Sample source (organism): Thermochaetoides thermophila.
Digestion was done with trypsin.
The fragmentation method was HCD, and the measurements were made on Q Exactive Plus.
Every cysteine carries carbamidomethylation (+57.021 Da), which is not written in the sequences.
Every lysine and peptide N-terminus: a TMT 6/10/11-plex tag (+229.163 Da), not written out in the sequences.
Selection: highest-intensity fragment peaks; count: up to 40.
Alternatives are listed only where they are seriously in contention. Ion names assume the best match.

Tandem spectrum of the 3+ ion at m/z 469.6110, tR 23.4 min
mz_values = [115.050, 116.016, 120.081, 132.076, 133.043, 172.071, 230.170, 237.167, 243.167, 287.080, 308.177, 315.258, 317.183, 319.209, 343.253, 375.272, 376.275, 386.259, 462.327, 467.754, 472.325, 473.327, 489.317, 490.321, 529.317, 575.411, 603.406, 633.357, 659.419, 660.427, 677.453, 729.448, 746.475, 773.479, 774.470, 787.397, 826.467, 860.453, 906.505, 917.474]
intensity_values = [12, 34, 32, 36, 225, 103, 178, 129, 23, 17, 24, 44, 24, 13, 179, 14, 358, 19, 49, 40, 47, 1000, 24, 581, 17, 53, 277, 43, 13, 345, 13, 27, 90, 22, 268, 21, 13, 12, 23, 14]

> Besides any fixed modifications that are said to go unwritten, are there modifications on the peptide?
No modification to report.

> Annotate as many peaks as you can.
ion	m/z
y1 +K	376.275
y2 +P	473.327
y2++	237.167
y3 +C	633.357
y3++	317.183
b1 +L	343.253
b2 +F	490.321
b3 +I	603.406
b4 +G	660.427
b5 +N	774.470
y5-NH3	787.397
b6-NH3	917.474
a1	315.258
a2	462.327
a3	575.411
a5	746.475
internal GN	172.071
imm F	120.081
imm C(cam)	133.043
cleaved tag	230.170

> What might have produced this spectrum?
LFIGNCPK
Confidence: 0.99

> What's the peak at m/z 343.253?
The peak at m/z 343.253 is assigned to b1, which represents the first residue (L), charge 1+.